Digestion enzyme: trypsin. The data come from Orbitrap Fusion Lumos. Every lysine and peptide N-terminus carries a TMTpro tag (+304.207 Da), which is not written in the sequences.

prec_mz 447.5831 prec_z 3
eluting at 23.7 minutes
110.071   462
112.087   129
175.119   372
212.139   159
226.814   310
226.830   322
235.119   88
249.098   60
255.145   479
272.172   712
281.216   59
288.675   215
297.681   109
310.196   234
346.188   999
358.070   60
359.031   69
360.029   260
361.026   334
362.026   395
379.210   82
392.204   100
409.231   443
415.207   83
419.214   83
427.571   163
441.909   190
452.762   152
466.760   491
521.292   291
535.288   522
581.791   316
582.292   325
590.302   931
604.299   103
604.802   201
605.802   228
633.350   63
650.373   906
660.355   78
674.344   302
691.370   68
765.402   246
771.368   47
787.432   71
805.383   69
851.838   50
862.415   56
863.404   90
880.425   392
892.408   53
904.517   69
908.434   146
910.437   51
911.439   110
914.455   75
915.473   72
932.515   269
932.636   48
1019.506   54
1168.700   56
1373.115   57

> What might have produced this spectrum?
RDDLQHPR (prob. 99%)

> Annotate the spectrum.
110.071 H immonium, 112.087 R-NH3 immonium, 175.119 y1, 235.119 internal HP, 255.145 y2-NH3, 272.172 y2, 288.675 b2++, 346.188 b3++, 379.210 internal LQH, 392.204 y3-NH3, 409.231 y3, 441.909 parent-NH3+++, 466.760 b5++, 535.288 b6++, 633.350 y5-NH3, 650.373 y5, 674.344 b3-NH3, 691.370 b3, 765.402 y6, 787.432 b4-NH3, 862.415 y7-H2O, 863.404 y7-NH3, 880.425 y7, 904.517 a5, 932.515 b5